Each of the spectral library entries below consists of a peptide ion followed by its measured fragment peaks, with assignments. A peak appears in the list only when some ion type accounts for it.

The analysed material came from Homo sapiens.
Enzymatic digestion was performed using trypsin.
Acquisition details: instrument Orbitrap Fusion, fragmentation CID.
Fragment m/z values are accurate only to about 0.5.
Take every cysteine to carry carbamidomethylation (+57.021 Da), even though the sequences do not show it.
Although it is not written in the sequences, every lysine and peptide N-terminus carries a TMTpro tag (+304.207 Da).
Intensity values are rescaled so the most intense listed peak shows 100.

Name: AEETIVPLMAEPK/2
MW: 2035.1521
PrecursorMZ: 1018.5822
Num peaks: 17
548.3 59 y2
659.4 8 y3-H2O
735.5 9 b4
820.4 7 a5
848.5 28 b5
849.5 11 b5 isotope
947.6 100 b6
948.6 22 b6 isotope
1009.5 10 prec-H2O 2+
1089.7 95 y7
1090.8 24 y7 isotope
1157.8 7 b8
1188.8 20 y8
1288.8 9 b9
1359.8 9 b10
1488.8 34 b11
1489.9 10 b11 isotope
Reliability: 99%